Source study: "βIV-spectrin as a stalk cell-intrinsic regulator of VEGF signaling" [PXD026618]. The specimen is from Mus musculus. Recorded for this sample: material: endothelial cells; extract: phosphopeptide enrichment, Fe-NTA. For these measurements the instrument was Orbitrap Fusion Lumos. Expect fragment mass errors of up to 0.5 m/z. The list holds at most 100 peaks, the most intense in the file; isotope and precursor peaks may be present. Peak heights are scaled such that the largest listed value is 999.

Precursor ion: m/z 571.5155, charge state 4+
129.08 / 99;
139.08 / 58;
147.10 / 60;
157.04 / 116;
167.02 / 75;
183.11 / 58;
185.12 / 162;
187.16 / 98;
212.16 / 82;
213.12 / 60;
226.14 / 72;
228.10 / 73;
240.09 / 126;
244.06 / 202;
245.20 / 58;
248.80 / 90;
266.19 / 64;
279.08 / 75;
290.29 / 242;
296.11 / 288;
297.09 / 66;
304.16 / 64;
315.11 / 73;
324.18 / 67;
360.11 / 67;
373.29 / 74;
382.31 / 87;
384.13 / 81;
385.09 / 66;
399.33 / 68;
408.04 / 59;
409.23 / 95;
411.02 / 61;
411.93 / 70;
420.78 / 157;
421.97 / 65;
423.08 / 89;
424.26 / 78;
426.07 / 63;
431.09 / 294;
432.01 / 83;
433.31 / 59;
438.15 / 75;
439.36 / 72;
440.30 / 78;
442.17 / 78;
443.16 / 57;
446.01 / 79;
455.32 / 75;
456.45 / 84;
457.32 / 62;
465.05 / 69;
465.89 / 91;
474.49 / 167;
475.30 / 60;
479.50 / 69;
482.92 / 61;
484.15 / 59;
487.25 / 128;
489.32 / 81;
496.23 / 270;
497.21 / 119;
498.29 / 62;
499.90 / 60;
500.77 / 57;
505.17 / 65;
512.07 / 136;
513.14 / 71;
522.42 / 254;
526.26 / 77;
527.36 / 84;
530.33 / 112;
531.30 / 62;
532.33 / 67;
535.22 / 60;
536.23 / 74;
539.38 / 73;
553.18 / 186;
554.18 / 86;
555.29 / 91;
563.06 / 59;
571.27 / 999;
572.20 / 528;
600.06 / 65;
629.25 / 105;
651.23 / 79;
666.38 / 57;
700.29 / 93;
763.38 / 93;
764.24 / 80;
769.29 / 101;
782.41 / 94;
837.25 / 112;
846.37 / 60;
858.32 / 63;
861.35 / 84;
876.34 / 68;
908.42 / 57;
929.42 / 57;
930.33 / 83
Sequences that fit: {"DVGHLEEGASGGLLSPST(+79.97)PHSR": "very likely, 85%", "DVGHLEEGASGGLLSPS(+79.97)TPHSR": "long shot, 15%"}
Too few site-determining ions to place the modification firmly.
Formula: C92H148N29O37P | Calculated mass: 2282.0329 Da | Protein: 182 kDa tankyrase-1-binding protein (Tnks1bp1, P58871) | Taxon: Mus musculus | Stretches of unproven order: D1-H4, E7-G8, S10-G12, L13-S15, P16-T18, H20-R22
Annotated peaks (top candidate):
157.04 y1-H2O
187.16 a2
244.06 a3
248.80 y4++
399.33 y3
409.23 b4
496.23 y4
497.21 y4 M+1
522.42 b5
555.29 b12++
651.23 b6
666.38 y6-H3PO4
763.38 y7-H3PO4
837.25 b8
861.35 y7
908.42 b9